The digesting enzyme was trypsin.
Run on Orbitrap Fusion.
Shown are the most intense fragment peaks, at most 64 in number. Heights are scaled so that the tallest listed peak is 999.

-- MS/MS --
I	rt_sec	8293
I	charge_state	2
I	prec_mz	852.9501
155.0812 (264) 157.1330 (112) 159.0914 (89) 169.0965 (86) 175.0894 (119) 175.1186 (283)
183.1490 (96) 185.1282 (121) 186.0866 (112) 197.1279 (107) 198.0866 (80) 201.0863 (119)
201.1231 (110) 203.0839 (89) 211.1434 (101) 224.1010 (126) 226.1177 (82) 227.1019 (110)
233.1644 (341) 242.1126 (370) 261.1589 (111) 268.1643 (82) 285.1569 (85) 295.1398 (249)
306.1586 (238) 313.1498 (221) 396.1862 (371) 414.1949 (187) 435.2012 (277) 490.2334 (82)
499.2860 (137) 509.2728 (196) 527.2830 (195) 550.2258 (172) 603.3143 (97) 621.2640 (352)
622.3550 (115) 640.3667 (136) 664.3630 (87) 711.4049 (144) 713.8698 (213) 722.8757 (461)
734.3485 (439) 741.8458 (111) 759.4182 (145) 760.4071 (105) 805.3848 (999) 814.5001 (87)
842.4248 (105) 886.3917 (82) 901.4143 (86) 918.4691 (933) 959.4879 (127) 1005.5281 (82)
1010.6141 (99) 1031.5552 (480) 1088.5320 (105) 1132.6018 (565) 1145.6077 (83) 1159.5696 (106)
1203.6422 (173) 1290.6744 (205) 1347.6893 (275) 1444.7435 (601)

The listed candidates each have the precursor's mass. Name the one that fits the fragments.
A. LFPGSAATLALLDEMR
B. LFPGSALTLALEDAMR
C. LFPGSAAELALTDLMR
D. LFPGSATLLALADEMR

LFPGSATLLALADEMR, listed as D. Compare the matched b and y ions: 11 for A, 13 for B, 9 for C and 16 for D.

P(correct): 0.99
Identified fragments:
- 805.38: y7
- 918.47: y8
- 1444.74: y14
- 1132.60: y10
- 1031.56: y9
- 722.88: y14^2+
- 734.35: y6
- 242.11: internal PGS
- 621.26: y5
- 233.16: a2
- 175.12: y1
- 435.20: y3
- 1347.69: y13
- 155.08: internal PG
- 306.16: y2
- 313.15: internal PGSA
- 713.87: y14-H2O^2+
- 1290.67: y12
- 527.28: internal PGSATL
- 414.19: internal PGSAT
- 1203.64: y11
- 550.23: y4
- 224.10: internal PGS-H2O
- 185.13: internal LA
- 157.13: internal LA-CO
- 261.16: b2